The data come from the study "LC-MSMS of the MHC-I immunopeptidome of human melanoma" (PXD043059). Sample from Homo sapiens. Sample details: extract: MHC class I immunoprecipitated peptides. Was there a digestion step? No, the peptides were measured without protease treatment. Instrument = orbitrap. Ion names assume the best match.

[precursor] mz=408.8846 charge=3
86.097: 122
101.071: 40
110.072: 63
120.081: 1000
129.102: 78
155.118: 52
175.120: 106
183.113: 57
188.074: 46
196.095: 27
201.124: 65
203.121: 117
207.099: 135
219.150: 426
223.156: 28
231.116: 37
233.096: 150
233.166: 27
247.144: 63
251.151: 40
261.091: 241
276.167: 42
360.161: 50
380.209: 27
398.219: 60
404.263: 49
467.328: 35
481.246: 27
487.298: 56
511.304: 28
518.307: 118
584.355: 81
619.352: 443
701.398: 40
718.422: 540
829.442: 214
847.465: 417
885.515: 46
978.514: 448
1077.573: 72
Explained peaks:
175.120 → y1 +R
276.167 → y2 +T
404.263 → y3 +K
518.307 → y4 +N
619.352 → y5 +T
718.422 → y6 +V
847.465 → y7 +E
978.514 → y8 +M
1077.573 → y9 +V
247.144 → b2 +FV
701.398 → y6-NH3
481.246 → y8-NH3++
219.150 → a2
183.113 → internal VT-H2O
201.124 → internal VT
203.121 → internal VM-CO
231.116 → internal VM
233.096 → internal ME-CO
261.091 → internal ME
360.161 → internal VME
120.081 → Imm-F
Shortlist:
- FVMEVTNKTR, probability 99%
Modifications: none; Elemental formula: C53H89N15O16S; Calculated mass: 1223.6332 Da; Precursor mass error: -1.0 ppm; Intensity explained: 79%; Cleavages seen: 9 of 9; Protein match: UTP--glucose-1-phosphate uridylyltransferase (UGP2, Q16851); Residues: 278-287; Organism: Homo sapiens; Measured neutral mass: 1223.632 Da; Stretches of unproven order: none